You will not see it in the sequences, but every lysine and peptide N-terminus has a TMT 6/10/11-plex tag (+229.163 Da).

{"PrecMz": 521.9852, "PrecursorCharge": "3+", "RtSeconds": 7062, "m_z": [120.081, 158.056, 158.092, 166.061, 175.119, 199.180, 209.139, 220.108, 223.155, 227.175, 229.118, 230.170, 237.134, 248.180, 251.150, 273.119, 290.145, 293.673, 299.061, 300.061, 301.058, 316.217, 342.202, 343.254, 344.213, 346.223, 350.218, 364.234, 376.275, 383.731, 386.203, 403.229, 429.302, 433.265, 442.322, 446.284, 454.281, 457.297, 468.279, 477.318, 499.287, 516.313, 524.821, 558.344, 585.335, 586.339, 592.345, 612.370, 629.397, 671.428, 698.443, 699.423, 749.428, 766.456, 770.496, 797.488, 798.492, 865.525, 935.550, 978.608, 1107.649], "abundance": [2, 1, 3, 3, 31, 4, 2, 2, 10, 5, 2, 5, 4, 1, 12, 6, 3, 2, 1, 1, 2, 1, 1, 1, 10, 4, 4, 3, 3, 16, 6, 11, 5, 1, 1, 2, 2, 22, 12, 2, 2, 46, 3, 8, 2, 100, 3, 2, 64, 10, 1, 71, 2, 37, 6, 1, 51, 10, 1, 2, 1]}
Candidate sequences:
* NLEIVHLLLDR - very high
Explained intensity: 94%
Cleavages seen: 10 of 10
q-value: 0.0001
Taxon: Drosophila melanogaster
Marked peaks: 175.119 -> y1 +R; 290.145 -> y2 +D; 403.229 -> y3 +L; 516.313 -> y4 +L; 629.397 -> y5 +L; 766.456 -> y6 +H; 383.731 -> y6^2+; 865.525 -> y7 +V; 433.265 -> y7^2+; 978.608 -> y8 +I; 1107.649 -> y9 +E; 344.213 -> b1 +N; 457.297 -> b2 +L; 586.339 -> b3 +E; 699.423 -> b4 +I; 798.492 -> b5 +V; 935.550 -> b6 +H; 468.279 -> b6^2+; 524.821 -> b7^2+ +L; 158.092 -> y1-17; 273.119 -> y2-17; 386.203 -> y3-17; 499.287 -> y4-17; 612.370 -> y5-17; 749.428 -> y6-17; 316.217 -> a1; 429.302 -> a2; 558.344 -> a3; 671.428 -> a4; 770.496 -> a5; 199.180 -> int(LL-28); 209.139 -> int(VH-28); 223.155 -> int(HL-28); 227.175 -> int(LL); 229.118 -> int(LD); 237.134 -> int(VH); 251.150 -> int(HL); 342.202 -> int(EIV); 350.218 -> int(IVH); 364.234 -> int(HLL); 477.318 -> int(HLLL); 230.170 -> cleaved tag

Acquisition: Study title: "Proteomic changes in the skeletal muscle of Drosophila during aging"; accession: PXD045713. The sample material stems from Drosophila melanogaster. The sample: run type: fraction series; strain: w1118; material: thorax (skeletal muscle), male; mixed conditions: age 1 week and 8 weeks; fraction: 6. Peptides were produced with trypsin as the protease. Run on Orbitrap Fusion, fragmented with HCD.